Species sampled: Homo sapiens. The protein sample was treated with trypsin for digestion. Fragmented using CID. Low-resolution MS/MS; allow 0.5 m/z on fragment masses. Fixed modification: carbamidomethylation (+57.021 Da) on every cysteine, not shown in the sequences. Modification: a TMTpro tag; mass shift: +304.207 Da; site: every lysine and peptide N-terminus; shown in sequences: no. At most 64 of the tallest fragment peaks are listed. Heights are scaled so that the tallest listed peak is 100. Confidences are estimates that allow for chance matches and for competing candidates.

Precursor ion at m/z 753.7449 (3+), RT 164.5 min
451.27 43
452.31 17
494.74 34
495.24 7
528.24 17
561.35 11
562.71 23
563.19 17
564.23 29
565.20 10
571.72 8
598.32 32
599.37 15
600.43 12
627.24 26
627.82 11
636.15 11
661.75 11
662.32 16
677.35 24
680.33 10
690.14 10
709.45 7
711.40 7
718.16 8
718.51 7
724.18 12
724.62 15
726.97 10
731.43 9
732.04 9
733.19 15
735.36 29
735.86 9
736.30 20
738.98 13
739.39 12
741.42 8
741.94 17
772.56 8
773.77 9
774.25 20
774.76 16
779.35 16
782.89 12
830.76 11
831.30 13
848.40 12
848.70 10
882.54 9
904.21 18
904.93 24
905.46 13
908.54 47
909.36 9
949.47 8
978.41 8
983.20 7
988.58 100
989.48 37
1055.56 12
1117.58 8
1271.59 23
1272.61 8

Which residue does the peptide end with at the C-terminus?
R (arginine).

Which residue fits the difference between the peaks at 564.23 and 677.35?
The difference is 113.12, which corresponds to leucine or isoleucine (L/I), residue mass 113.08.

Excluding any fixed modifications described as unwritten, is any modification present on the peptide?
No, none.

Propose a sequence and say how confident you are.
{"FIDVEFSEPTIILFER": 0.99}

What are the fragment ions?
988.58 [y8], 908.54 [b5], 451.27 [y3], 989.48 [y8 isotope], 494.74 [y8++], 735.36 [b10++], 564.23 [y4], 677.35 [y5], 904.93 [b13++ or y15++], 1271.59 [b8], 662.32 [b3-H2O], 779.35 [b4], 1055.56 [b6], 680.33 [b3], 848.70 [b12++], 909.36 [b5 isotope], 1117.58 [y9], 978.41 [b14++], 571.72 [b7++], 1272.61 [b8 isotope], 772.56 [y6-H2O]

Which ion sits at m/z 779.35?
The peak at m/z 779.35 is assigned to b4, which represents the first 4 residues (FIDV), charge 1+.

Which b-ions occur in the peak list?
b3, b4, b5, b6, b7, b8, b10, b12 and b14.